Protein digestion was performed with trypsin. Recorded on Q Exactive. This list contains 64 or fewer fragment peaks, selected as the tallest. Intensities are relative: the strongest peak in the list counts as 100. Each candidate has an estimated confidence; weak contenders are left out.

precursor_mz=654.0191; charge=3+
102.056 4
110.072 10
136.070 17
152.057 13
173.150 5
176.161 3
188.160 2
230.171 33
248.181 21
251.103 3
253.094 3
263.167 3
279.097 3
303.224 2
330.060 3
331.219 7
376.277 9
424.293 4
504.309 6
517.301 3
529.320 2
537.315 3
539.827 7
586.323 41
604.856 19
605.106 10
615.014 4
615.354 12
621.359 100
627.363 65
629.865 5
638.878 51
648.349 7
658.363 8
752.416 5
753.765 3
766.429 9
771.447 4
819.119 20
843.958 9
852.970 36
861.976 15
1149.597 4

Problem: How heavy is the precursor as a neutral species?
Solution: 1959.035 Da. Working: subtract the proton mass 1.00728 from the m/z, then multiply by 3.

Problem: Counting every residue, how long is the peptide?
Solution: It has 11 residues.

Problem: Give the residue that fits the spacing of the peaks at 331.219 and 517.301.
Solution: Gap 186.082: tryptophan (W), residue mass 186.079.

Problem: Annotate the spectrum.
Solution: 230.171 = whole tag, 303.224 = a1, 331.219 = b1, 376.277 = y1, 424.293 = y4^2, 504.309 = y5^2, 517.301 = b2, 539.827 = y6^2, 586.323 = b3-H3PO4, 621.359 = precursor-H3PO4^3, 638.878 = y8^2, 766.429 = y10-H3PO4^2

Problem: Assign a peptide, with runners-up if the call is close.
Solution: (+229.16)-TWS(+79.97)PTAC(+57.02)GGK(+229.16)K(+229.16) - confident, 99%

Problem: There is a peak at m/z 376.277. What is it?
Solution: Ion: y1. m/z: 376.277. Corresponds to the last residue (K), charge 1+.